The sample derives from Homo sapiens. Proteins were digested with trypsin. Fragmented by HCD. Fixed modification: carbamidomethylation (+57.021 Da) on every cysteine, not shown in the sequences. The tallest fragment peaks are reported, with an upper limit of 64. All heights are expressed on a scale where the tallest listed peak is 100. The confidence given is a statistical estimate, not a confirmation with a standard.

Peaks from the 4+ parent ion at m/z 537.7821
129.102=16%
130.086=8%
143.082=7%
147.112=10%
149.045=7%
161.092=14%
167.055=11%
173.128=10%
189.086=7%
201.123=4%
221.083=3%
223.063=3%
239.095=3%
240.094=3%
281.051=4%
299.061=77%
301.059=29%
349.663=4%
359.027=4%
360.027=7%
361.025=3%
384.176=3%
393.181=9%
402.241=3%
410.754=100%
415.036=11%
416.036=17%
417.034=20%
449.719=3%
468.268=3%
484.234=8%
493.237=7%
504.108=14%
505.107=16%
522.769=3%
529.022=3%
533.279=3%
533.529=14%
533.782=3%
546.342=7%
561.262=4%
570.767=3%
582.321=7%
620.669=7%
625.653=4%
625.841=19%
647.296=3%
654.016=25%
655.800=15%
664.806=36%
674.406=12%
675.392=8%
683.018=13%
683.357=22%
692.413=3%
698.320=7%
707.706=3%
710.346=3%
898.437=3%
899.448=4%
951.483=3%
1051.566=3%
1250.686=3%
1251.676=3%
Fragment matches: y1 = 147.112, y6++ = 410.754, y7++ = 468.268, y9++ = 582.321, y10++ = 625.841, y16+++ = 654.016, y17+++ = 683.018, b2 = 189.086, b5 = 561.262, b6 = 698.320, b6++ = 349.663, b7++ = 393.181, b8 = 898.437, b8++ = 449.719, b9++ = 493.237, b12++ = 664.806, y1-H2O = 129.102, y1-NH3 = 130.086, y6-NH3++ = 402.241, b7-H2O++ = 384.176, b9-H2O++ = 484.234, b12-H2O++ = 655.800, a2 = 161.092, precursor-NH3++++ = 533.529, int SL-CO = 173.128, int SL = 201.123, int IRLY = 546.342, precursor-NH3++++ M+1 = 533.782, y17+++ M+1 = 683.357
First choice: TSTDRHSLSLDDIRLYQK (very strong)
Theoretical neutral mass: 2147.0971 Da
Bonds covered: 10 of 17
Protein match: FERM domain-containing protein 6 (FRMD6, Q96NE9)
Location: 536-553
Order taken from the database: T3-R5, L10-D11, I13-Q17